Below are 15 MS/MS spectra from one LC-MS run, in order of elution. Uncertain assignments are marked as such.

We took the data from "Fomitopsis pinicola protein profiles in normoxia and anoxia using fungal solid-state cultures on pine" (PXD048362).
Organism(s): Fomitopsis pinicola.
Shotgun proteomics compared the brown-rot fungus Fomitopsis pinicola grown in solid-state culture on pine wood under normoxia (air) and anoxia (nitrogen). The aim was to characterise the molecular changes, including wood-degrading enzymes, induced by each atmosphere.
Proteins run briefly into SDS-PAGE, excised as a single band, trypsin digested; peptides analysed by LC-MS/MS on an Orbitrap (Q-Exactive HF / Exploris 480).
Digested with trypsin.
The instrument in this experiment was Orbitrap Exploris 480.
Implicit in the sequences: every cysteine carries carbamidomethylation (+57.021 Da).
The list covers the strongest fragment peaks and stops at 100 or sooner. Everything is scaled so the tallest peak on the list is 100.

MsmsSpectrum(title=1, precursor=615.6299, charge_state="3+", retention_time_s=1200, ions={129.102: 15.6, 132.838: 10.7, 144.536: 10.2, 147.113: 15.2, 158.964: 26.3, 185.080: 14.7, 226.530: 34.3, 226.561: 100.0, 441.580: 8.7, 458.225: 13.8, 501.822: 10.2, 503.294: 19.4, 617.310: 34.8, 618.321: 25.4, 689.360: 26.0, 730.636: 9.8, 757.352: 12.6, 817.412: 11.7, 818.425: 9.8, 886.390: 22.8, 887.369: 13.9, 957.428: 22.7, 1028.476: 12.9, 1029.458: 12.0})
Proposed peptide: VREEGGEEAAQADAASVR (strong, 90%)
Matched peaks: y5 (503.29), y6 (618.32), y7 (689.36), y8 (817.41), b7 (757.35), b8 (886.39), b9 (957.43)

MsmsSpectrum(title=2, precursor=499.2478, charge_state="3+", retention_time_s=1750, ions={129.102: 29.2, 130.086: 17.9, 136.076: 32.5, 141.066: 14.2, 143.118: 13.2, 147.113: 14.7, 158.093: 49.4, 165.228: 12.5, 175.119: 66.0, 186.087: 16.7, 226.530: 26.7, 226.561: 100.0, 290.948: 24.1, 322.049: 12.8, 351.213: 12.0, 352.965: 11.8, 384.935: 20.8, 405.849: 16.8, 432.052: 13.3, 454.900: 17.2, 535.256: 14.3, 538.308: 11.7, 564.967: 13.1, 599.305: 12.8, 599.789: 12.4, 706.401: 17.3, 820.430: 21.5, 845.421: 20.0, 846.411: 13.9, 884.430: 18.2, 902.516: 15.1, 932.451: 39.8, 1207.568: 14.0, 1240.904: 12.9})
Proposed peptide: NAIGAHSGSYSIYR (weak, 45%); else NALGAHSGSYSIYR (weak, 45%)
Matched peaks, assuming the first: y1 (175.12), y4 (538.31), y7 (845.42), y8 (932.45), y9^2+ (535.26), b2 (186.09), a2 (158.09), imm(Y) (136.08)

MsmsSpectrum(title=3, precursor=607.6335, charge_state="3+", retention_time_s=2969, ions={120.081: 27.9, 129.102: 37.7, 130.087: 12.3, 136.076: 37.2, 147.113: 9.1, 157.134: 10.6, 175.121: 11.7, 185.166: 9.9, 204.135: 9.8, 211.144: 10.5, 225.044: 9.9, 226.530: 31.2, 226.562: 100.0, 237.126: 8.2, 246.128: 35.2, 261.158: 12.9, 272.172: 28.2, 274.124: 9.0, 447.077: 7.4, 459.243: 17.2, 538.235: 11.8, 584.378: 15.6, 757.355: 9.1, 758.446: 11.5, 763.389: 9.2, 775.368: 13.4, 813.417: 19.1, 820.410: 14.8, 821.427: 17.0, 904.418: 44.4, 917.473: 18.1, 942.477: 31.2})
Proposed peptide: FGVREEGEPGDLVMTGK (strong, 90%)
Matched peaks: y1 (147.11), y2 (204.14), y7 (763.39), y8 (820.41), y9 (917.47), y9^2+ (459.24), b7 (775.37), b8 (904.42), y1-H2O (129.10), y1-NH3 (130.09), b7-H2O (757.36), imm(F) (120.08)

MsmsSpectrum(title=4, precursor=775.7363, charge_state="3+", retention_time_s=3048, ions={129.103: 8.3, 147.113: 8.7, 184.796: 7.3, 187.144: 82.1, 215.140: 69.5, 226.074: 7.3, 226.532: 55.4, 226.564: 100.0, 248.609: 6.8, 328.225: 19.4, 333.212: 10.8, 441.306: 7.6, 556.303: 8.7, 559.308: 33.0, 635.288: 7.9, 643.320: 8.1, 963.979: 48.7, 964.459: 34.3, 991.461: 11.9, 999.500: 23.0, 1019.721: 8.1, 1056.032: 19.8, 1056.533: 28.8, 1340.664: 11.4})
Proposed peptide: TIIAPEANRTDIEENVPESVK (strong, 90%)
Matched peaks: y1 (147.11), y3 (333.21), y5 (559.31), y17^2+ (963.98), y18^2+ (999.50), y19^2+ (1056.03), b2 (215.14), b3 (328.23), y1-H2O (129.10), a2 (187.14), y19^2+ 13C (1056.53)

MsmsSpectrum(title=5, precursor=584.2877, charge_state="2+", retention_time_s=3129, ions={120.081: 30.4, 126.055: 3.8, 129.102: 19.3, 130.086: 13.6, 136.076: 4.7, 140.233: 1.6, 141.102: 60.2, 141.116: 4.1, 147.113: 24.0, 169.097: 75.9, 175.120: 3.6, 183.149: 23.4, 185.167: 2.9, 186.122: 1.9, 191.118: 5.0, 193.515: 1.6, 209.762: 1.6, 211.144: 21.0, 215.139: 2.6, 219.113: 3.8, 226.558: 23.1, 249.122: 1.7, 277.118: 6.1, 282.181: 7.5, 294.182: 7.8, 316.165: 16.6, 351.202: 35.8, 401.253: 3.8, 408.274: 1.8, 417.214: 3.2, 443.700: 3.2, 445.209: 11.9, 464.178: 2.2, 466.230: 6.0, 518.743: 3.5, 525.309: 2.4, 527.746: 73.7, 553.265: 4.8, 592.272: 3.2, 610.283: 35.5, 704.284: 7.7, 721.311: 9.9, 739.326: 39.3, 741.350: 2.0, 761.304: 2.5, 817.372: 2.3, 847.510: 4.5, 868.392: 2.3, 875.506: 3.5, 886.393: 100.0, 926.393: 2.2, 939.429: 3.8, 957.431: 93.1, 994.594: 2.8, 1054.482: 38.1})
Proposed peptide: IPAFEGSDGFK (very strong, 99%)
Matched peaks: y1 (147.11), y2 (294.18), y3 (351.20), y4 (466.23), y5 (553.27), y6 (610.28), y7 (739.33), y8 (886.39), y8^2+ (443.70), y9 (957.43), y10 (1054.48), y10^2+ (527.75), b2 (211.14), b3 (282.18), b8 (817.37), y1-H2O (129.10), y1-NH3 (130.09), y6-H2O (592.27), y7-H2O (721.31), y9-H2O (939.43), y10-H2O^2+ (518.74), a2 (183.15), internal-PA-CO (141.10), internal-PA (169.10), internal-AF-CO (191.12), internal-AF (219.11), internal-FE-CO (249.12), internal-FE (277.12), internal-PAF (316.17), internal-PAFE (445.21), imm(F) (120.08)

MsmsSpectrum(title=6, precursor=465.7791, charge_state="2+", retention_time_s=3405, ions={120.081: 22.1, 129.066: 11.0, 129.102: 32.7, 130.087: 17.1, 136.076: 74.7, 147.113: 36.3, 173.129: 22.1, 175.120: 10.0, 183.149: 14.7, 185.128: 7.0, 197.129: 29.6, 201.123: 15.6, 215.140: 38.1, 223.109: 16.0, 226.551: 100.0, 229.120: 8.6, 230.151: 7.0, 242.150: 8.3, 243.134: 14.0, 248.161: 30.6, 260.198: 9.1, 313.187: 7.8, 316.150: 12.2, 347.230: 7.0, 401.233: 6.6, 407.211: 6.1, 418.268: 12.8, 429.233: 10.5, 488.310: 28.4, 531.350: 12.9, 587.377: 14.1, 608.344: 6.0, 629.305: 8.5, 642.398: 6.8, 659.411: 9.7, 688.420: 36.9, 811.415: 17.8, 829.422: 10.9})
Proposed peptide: EITVDLIK (very strong, 99%)
Matched peaks: y1 (147.11), y2 (260.20), y4 (488.31), y5 (587.38), y6 (688.42), b2 (243.13), y1-H2O (129.10), y1-NH3 (130.09), a2 (215.14), internal-TVD (316.15), internal-ITVD (429.23)

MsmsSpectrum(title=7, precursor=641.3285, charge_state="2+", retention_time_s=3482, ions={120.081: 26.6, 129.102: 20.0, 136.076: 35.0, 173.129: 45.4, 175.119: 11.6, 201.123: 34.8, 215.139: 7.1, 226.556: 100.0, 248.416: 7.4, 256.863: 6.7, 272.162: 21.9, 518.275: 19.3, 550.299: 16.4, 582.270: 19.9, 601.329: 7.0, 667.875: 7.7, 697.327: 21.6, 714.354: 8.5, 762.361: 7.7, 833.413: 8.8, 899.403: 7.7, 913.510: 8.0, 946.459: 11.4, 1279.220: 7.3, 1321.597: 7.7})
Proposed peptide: TVALSIDPYM(+15.99)R (strong, 90%)
Matched peaks: y1 (175.12), y4 (582.27), b2 (201.12), b3 (272.16), y4-CH4SO (518.28), y7-CH4SO (833.41), a2 (173.13), imm(Y) (136.08)

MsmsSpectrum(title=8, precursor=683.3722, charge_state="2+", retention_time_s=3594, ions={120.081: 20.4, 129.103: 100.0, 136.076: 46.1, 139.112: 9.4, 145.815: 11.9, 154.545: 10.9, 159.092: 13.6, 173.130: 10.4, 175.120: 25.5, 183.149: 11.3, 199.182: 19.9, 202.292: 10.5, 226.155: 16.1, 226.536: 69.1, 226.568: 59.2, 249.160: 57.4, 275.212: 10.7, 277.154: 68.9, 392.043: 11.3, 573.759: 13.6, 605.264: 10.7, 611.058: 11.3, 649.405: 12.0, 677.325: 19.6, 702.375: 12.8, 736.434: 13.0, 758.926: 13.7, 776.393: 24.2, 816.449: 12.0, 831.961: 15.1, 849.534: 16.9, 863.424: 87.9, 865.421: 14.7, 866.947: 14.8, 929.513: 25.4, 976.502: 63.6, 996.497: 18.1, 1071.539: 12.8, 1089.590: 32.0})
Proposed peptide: YLILSVSQDTAR (very strong, 99%)
Matched peaks: y1 (175.12), y6 (677.33), y7 (776.39), y8 (863.42), y9 (976.50), y10 (1089.59), b2 (277.15), a2 (249.16), imm(Y) (136.08)

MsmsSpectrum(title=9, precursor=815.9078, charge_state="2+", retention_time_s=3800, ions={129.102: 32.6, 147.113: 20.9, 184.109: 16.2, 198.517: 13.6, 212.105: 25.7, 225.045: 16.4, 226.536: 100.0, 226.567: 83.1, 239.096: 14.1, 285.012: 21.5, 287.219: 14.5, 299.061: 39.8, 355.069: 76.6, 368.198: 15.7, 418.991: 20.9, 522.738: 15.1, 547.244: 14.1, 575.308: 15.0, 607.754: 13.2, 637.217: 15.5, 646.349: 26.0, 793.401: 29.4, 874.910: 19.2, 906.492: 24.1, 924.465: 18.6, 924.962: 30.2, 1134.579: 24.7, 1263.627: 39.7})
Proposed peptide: NPGVENNLFAGELEK (very strong, 99%)
Matched peaks: y1 (147.11), y5 (575.31), y6 (646.35), y7 (793.40), y8 (906.49), y10 (1134.58), y11 (1263.63), b2 (212.11), b4 (368.20), y1-H2O (129.10), a2 (184.11)

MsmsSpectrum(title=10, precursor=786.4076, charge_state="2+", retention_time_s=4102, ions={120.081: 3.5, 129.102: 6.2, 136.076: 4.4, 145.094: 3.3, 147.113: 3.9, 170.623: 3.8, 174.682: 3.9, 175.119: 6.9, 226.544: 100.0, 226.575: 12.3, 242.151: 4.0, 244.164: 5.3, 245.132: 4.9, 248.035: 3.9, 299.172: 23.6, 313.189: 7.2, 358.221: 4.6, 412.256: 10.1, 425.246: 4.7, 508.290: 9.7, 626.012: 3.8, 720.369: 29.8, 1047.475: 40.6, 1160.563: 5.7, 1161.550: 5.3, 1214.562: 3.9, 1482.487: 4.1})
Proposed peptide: VAQLLPDDPDYGLR (strong, 90%)
Matched peaks: y1 (175.12), y4 (508.29), y6 (720.37), y9 (1047.48), y10 (1160.56), b3 (299.17), b4 (412.26), internal-QL (242.15), internal-AQL (313.19), imm(Y) (136.08)

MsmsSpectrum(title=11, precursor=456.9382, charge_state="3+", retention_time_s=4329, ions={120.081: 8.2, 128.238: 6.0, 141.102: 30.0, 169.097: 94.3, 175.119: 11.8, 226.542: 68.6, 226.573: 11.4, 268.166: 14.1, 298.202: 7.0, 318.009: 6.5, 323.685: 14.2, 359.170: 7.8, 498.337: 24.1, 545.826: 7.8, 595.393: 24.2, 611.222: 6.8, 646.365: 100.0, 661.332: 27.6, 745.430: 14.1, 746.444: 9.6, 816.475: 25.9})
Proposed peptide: IRDFEIPPLLR (strong, 90%)
Matched peaks: y1 (175.12), y4 (498.34), y5 (595.39), y5^2+ (298.20), b5 (661.33), imm(F) (120.08)

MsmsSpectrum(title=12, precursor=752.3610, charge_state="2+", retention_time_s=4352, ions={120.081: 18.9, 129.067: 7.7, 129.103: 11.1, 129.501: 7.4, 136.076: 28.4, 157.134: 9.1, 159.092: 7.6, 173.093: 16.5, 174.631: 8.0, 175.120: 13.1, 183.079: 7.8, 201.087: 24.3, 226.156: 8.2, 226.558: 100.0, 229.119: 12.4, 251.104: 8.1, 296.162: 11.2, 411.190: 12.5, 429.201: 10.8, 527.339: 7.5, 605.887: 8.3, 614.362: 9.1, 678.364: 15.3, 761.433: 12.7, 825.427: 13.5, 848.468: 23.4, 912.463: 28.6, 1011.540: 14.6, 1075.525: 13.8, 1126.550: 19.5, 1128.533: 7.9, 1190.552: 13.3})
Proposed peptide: EALDYSFSGVM(+15.99)LR (very strong, 99%)
Matched peaks: y1 (175.12), y6 (678.36), y7 (825.43), y8 (912.46), y9 (1075.53), y10 (1190.55), b2 (201.09), b4 (429.20), y6-CH4SO (614.36), y7-CH4SO (761.43), y8-CH4SO (848.47), y10-CH4SO (1126.55), b2-H2O (183.08), b3-H2O (296.16), b4-H2O (411.19), a2 (173.09), internal-LD (229.12), internal-YS (251.10), imm(F) (120.08), imm(Y) (136.08)

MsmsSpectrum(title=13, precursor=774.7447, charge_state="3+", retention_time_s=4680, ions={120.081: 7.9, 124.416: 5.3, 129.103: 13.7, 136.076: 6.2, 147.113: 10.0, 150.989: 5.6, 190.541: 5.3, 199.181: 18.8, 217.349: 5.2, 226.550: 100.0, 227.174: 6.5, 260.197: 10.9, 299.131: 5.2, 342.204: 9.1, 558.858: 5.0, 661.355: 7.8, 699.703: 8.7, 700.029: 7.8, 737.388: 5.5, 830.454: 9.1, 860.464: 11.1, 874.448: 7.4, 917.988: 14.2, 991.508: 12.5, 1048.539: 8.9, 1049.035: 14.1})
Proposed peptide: LIDFSSGKDDELRDISSLALK (strong, 90%)
Matched peaks: y1 (147.11), y2 (260.20), y15^2+ (830.45), y19^2+ (1048.54), b2 (227.17), b3 (342.20), y1-H2O (129.10), a2 (199.18), imm(F) (120.08), y19^2+ 13C (1049.04)

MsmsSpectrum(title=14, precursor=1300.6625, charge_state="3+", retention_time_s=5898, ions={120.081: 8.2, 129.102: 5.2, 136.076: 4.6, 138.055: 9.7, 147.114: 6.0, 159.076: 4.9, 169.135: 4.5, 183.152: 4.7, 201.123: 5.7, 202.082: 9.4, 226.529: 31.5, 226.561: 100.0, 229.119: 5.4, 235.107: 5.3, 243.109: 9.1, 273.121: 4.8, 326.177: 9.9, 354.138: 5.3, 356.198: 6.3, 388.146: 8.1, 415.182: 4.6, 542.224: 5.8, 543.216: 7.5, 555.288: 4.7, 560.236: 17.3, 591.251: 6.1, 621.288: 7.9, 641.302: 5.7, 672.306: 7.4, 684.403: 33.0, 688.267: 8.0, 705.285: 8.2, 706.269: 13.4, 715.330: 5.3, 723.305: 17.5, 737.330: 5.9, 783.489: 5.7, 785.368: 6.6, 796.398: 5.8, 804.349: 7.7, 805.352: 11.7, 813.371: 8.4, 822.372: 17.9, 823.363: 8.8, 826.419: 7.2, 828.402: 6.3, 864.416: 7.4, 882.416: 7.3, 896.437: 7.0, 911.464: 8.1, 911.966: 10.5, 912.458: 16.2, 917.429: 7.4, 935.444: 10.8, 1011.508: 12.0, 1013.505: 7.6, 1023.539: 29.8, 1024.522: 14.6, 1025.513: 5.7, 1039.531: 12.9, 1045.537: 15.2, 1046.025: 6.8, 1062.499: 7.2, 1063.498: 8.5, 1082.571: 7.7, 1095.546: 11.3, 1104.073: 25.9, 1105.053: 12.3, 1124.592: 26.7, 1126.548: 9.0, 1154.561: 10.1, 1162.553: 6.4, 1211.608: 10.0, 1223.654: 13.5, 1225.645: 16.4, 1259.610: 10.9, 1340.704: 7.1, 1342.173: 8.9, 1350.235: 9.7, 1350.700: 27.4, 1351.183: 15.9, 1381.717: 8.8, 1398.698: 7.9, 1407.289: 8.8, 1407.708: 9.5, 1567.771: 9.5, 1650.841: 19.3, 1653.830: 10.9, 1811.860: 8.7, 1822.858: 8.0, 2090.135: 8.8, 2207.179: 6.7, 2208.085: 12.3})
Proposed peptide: SDRPLEDVVIVECGELPIDLPVDEQGNQVPLRGEL (strong, 90%)
Matched peaks: y6 (684.40), y15 (1650.84), b7 (813.37), b9 (1011.51), b10 (1124.59), b11 (1223.65)

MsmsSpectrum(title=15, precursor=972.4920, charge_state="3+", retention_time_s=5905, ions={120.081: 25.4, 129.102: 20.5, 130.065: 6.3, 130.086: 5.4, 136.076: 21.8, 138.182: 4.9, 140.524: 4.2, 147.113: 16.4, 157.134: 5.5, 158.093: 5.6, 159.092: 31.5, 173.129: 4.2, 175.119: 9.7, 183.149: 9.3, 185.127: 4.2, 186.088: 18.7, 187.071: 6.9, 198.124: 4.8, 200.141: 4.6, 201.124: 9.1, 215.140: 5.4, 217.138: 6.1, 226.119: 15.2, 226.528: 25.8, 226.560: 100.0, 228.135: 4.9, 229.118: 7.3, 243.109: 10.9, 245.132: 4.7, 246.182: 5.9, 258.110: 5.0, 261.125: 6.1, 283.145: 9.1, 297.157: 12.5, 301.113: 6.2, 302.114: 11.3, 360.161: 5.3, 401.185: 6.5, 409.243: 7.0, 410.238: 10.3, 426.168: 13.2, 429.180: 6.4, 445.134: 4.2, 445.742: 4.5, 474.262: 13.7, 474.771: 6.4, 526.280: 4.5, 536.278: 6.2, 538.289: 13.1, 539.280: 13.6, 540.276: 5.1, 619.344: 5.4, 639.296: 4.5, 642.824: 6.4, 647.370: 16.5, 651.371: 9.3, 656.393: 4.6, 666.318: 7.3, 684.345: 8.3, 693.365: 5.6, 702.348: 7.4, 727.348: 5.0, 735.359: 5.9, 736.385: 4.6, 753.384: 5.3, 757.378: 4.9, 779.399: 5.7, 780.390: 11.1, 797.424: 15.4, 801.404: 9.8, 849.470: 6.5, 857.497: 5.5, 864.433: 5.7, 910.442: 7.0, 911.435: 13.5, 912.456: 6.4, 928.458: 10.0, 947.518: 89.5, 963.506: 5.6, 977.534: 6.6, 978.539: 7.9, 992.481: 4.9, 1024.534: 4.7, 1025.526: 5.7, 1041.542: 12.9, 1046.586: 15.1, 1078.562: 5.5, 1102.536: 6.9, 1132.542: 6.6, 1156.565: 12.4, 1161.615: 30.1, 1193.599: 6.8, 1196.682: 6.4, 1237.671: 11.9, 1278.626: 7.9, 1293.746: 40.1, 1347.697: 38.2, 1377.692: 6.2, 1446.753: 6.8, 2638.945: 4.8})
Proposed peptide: NAGPTGSVLMIDANQVWDVPQAIEYVK (very strong, 99%)
Matched peaks: y1 (147.11), y2 (246.18), y3 (409.24), y4 (538.29), y5 (651.37), y8 (947.52), y8^2+ (474.26), y9 (1046.59), y10 (1161.62), y11 (1347.70), y12 (1446.75), b2 (186.09), b3 (243.11), b9 (797.42), b10 (928.46), b11 (1041.54), b12 (1156.57), y1-H2O (129.10), y1-NH3 (130.09), b8-H2O (666.32), b9-H2O (779.40), b9-NH3 (780.39), b10-H2O (910.44), b10-NH3 (911.44), a2 (158.09), internal-AGP (226.12), internal-PQA (297.16), internal-DAN (301.11), internal-MID (360.16), internal-VWD (401.19), internal-PQAI (410.24), internal-PQAIE (539.28), internal-PQAIEY (702.35), imm(Y) (136.08), imm(W) (159.09)